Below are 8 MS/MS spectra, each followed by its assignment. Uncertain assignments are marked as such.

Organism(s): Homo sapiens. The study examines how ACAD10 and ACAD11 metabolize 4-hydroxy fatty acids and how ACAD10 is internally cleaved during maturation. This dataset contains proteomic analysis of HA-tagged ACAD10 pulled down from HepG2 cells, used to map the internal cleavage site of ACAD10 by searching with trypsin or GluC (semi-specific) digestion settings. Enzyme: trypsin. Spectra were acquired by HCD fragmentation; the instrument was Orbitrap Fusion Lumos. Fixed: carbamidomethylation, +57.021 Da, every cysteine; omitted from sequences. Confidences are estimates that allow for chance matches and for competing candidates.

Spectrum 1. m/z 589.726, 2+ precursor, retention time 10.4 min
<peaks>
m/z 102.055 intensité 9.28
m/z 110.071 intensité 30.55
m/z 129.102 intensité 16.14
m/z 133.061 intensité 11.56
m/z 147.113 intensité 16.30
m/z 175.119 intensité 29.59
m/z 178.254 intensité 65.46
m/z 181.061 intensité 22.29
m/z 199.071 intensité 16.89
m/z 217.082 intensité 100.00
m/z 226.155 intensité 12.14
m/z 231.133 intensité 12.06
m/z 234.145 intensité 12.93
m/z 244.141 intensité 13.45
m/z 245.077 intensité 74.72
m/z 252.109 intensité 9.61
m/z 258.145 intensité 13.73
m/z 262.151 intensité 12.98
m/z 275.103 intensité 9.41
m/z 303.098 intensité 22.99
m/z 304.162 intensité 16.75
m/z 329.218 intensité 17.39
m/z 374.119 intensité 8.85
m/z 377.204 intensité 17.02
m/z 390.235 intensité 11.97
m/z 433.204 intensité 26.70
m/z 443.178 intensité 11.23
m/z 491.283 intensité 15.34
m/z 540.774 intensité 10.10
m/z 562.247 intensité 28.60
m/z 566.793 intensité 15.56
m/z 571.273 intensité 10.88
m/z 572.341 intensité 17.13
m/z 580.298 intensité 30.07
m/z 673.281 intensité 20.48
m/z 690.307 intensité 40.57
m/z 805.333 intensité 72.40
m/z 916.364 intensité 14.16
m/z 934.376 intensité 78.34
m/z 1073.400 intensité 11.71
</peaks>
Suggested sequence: DEEDQEEER - 0.99
Theoretical neutral mass: 1177.4371 Da
Fragment assignments:
175.119,y1
304.162,y2
433.204,y3
562.247,y4
690.307,y5
805.333,y6
934.376,y7
245.077,b2
374.119,b3
673.281,y5-17
916.364,y7-18
217.082,a2
102.055,immonium E

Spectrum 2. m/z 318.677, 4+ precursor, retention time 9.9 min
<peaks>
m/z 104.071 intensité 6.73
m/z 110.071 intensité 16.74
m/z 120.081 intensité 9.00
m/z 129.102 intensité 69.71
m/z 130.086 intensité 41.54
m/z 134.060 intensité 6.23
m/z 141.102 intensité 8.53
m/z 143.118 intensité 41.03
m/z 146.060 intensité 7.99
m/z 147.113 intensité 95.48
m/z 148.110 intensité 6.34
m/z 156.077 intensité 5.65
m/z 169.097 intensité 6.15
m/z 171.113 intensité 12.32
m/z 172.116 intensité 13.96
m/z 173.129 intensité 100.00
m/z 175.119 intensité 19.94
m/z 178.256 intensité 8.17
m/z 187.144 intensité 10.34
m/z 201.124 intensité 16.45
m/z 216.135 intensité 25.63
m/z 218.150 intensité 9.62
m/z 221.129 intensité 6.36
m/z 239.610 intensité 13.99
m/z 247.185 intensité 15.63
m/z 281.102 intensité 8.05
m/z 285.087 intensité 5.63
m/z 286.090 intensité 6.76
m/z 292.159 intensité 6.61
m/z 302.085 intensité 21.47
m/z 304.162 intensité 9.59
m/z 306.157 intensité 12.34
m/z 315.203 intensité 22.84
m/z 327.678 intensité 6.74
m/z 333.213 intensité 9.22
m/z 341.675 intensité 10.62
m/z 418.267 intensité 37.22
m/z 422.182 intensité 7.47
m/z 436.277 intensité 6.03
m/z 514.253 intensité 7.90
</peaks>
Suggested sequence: APAHHPAAISTAK - 0.99
Theoretical neutral mass: 1270.6782 Da
Fragment assignments:
147.113,y1
218.150,y2
169.097,b2
514.253,b5
306.157,b6(2+)
341.675,b7(2+)
129.102,y1-18
130.086,y1-17
201.124,y2-17
141.102,a2
110.071,immonium H

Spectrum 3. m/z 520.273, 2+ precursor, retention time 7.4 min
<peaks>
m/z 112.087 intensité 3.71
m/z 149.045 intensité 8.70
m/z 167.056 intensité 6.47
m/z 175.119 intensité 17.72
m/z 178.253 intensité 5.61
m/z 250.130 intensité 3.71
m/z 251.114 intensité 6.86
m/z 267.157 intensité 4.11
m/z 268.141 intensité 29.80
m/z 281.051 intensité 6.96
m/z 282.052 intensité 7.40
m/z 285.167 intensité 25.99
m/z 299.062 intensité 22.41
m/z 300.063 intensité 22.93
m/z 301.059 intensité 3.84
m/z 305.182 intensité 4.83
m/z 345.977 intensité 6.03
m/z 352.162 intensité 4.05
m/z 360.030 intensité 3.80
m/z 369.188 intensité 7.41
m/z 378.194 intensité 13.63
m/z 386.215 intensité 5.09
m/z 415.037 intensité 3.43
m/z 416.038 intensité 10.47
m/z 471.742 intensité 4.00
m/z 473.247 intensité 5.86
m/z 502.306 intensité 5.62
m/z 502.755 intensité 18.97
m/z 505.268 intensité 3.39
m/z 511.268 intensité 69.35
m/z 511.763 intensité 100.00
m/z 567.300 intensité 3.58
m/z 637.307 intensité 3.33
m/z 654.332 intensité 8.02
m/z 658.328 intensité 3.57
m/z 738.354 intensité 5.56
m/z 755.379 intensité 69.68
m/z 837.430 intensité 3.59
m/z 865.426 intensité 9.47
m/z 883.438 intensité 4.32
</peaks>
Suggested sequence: GARPGAGPGGSR - 0.75
Fragment assignments:
175.119,y1
473.247,y5
658.328,y8
755.379,y9
378.194,y9(2+)
285.167,b3
567.300,b7
865.426,b11
738.354,y9-17
369.188,y9-18(2+)
267.157,b3-18
268.141,b3-17
837.430,a11
511.268,precursor-18(2+)
511.763,precursor-17(2+)
112.087,immonium R-17

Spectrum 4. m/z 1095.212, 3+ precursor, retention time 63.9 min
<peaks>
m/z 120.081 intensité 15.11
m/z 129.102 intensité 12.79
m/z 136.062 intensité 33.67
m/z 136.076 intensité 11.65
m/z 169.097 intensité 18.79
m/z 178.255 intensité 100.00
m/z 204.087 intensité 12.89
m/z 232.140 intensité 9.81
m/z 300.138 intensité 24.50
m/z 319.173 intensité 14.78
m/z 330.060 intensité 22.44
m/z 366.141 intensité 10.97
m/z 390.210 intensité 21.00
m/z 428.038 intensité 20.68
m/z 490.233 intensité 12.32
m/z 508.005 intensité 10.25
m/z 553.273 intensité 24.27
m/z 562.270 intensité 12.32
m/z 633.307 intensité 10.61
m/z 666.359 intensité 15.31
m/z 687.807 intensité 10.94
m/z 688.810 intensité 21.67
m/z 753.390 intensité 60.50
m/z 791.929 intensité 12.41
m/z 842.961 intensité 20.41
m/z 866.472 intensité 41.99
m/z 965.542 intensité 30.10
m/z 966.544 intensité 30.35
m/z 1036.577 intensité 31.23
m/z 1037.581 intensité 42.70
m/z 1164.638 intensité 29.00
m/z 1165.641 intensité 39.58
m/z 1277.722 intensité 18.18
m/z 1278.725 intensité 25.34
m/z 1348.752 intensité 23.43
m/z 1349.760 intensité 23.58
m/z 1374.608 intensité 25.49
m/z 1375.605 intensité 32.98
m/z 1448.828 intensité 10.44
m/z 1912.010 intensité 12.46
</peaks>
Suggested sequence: M[Oxidation]TQIM[Oxidation]FETFNVPAMYVAIQAVLSLYASGR - 0.98
Theoretical neutral mass: 3282.6127 Da
Fragment assignments:
232.140,y2
319.173,y3
390.210,y4
553.273,y5
666.359,y6
753.390,y7
866.472,y8
965.542,y9
1036.577,y10
1164.638,y11
1277.722,y12
1348.752,y13
490.233,b4
1374.608,b11
169.097,int. PA
300.138,int. PAM
562.270,int. PAMYV
633.307,int. PAMYVA
120.081,immonium F
136.076,immonium Y
966.544,y9 isotope
1165.641,y11 isotope
1278.725,y12 isotope
1349.760,y13 isotope
1375.605,b11 isotope

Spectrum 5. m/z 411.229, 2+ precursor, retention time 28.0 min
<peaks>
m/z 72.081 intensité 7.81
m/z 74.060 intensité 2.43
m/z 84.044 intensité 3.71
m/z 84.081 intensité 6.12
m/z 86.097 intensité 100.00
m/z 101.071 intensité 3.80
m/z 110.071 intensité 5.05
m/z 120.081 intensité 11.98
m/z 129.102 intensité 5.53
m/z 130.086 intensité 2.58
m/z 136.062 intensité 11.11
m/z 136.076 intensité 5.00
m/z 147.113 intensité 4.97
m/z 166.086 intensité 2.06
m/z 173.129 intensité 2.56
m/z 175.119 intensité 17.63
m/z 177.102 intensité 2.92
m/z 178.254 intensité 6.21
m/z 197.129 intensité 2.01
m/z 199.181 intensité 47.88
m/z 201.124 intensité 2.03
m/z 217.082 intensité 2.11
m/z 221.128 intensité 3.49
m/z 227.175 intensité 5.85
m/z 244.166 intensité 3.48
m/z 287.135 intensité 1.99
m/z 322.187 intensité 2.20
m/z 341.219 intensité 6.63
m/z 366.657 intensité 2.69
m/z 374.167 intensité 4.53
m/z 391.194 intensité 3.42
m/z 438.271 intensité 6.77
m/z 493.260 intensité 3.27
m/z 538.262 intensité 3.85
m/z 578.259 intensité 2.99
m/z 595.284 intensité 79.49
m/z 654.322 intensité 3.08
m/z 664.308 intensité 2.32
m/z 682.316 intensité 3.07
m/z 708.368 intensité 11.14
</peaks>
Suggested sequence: LIGFSER - 0.99
Theoretical neutral mass: 820.4443 Da
Fragment assignments:
175.119,y1
391.194,y3
538.262,y4
595.284,y5
708.368,y6
227.175,b2
287.135,y2-17
374.167,y3-17
578.259,y5-17
199.181,a2
217.082,int. SE
84.044,immonium E-18
86.097,immonium L/I
120.081,immonium F

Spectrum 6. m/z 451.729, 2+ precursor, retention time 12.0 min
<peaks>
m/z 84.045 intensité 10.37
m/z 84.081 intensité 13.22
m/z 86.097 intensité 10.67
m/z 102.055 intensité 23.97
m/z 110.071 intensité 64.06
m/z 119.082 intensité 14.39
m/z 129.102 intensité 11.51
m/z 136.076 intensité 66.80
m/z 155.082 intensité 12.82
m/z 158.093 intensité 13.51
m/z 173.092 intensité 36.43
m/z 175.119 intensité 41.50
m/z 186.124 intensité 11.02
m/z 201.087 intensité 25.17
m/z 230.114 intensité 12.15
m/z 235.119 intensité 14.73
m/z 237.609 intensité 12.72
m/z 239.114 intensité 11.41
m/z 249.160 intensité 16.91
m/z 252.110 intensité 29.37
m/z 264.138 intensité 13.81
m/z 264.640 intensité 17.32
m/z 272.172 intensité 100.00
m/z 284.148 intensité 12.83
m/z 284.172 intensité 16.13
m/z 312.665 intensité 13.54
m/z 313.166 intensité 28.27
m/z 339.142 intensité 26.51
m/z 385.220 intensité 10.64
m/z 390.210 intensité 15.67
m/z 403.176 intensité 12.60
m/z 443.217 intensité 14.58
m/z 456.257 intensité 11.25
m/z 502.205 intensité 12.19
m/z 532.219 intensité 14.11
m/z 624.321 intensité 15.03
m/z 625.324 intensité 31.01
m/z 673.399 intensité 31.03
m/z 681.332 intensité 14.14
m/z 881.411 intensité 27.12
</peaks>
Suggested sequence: RMDEPVR - 0.90
Theoretical neutral mass: 901.4440 Da
Fragment assignments:
175.119,y1
403.176,b3
532.219,b4
158.093,y1-17
443.217,precursor-17(2+)
84.045,immonium E-18
102.055,immonium E

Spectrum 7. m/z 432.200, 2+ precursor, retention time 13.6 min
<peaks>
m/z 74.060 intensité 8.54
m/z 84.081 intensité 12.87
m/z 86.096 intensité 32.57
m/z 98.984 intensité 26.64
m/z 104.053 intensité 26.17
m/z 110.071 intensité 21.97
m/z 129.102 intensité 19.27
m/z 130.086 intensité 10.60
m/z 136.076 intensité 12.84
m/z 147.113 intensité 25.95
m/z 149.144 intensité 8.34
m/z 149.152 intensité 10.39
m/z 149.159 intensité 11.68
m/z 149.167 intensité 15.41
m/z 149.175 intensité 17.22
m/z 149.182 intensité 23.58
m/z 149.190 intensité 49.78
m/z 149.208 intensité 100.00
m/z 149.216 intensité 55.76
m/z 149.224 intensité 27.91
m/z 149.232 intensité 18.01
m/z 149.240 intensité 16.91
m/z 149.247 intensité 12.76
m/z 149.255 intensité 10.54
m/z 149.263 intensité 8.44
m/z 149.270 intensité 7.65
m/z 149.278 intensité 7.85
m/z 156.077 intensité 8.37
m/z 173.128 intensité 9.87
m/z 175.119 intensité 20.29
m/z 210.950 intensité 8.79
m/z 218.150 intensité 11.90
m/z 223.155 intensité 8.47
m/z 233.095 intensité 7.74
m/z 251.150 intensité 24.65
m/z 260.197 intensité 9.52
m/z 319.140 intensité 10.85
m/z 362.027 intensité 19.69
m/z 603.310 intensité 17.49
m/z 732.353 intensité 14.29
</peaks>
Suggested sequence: MEEVEAR - 0.90
Theoretical neutral mass: 862.3855 Da
Fragment assignments:
175.119,y1
603.310,y5
732.353,y6
233.095,a2
104.053,immonium M

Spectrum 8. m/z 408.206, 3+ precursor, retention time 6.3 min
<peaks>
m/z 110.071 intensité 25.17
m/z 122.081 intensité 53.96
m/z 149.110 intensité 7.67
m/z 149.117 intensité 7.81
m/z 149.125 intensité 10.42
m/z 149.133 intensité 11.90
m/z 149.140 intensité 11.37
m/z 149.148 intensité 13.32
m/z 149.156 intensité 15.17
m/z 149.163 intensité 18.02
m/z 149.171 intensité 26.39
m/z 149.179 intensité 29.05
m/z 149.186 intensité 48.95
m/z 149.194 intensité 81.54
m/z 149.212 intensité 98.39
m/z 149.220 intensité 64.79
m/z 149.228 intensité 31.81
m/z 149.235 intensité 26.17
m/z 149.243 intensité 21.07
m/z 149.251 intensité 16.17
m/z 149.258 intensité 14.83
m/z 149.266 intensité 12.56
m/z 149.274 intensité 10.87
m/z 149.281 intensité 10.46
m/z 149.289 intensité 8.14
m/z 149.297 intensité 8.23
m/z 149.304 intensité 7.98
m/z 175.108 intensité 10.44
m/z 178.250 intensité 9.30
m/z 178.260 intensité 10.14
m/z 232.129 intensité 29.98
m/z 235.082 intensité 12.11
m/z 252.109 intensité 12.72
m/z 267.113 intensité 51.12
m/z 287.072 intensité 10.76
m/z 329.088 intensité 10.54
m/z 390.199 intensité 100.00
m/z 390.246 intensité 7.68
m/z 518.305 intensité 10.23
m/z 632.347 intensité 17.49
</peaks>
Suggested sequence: NHTTHNQSRK - 0.90
Theoretical neutral mass: 1221.5963 Da
Fragment assignments:
390.246,y3
518.305,y4
632.347,y5
252.109,b2
235.082,b2-17
110.071,immonium H